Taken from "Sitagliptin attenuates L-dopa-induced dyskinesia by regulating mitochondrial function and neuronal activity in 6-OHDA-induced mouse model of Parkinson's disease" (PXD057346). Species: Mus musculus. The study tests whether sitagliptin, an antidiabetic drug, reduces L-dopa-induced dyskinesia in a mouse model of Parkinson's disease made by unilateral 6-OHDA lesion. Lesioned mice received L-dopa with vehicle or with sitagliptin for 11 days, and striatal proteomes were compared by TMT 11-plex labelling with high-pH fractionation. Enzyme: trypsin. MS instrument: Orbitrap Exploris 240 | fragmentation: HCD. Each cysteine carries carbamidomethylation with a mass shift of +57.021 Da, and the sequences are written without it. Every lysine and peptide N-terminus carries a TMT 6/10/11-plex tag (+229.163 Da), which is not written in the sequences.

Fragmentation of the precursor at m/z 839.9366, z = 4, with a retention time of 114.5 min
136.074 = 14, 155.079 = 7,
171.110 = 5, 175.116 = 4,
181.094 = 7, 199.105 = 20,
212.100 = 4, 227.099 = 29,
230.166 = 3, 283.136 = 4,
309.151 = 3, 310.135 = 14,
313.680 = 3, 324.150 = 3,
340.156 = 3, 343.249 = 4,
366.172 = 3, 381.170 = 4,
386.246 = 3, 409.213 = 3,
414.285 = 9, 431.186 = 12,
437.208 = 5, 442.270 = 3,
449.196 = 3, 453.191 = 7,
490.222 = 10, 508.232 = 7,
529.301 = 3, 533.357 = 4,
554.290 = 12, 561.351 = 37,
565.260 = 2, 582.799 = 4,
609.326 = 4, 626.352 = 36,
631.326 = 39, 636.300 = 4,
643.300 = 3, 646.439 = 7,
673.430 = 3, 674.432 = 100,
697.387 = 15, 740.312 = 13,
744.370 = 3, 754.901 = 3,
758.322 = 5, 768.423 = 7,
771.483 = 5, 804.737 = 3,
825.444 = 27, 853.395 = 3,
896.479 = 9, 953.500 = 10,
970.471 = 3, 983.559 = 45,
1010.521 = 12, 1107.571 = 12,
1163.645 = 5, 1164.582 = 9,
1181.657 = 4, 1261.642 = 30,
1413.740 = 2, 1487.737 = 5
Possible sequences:
1) LAFLPPDPTYSLVPEPEPGPGGAGAAPSGPLR (99%)
Modifications: only the fixed ones
Calculated monoisotopic mass: 3355.7655 Da
Precursor error: -14.4 ppm
Explained intensity: 90%
Cleavages seen: 21 of 31
Protein: Alpha/beta hydrolase domain-containing protein 17A (Abhd17a, Q99JW1)
Protein positions: 26-57
Order not shown by the fragments: P6-D7, P8-T9, Y10-E15, P16-E17, G29-L31
Ions assigned: 175.116 y1 | 442.270 y4 | 529.301 y5 | 626.352 y6 | 313.680 y6(2+) | 697.387 y7 | 768.423 y8 | 825.444 y9 | 896.479 y10 | 953.500 y11 | 1010.521 y12 | 1107.571 y13 | 554.290 y13(2+) | 1164.582 y14 | 582.799 y14(2+) | 1261.642 y15 | 631.326 y15(2+) | 1487.737 y17 | 744.370 y17(2+) | 343.249 b1 | 414.285 b2 | 561.351 b3 | 674.432 b4 | 771.483 b5 | 983.559 b7 | 1181.657 b9 | 609.326 y6-17 | 1163.645 b9-18 | 1413.740 b11-18 | 533.357 a3 | 646.439 a4 | 155.079 PG internal | 171.110 PT-28 internal | 181.094 PT-18 internal | 199.105 PT internal | 212.100 GPG internal | 227.099 PE internal | 283.136 PGGA internal | 309.151 PGPG internal | 310.135 PPD internal | 324.150 PEP internal | 340.156 PGGAG internal | 366.172 PGPGG internal | 381.170 PEPG internal | 437.208 PGPGGA internal | 449.196 PTYS internal | 453.191 PEPE internal | 508.232 PPDPT internal | 136.074 imm Y | 230.166 intact tag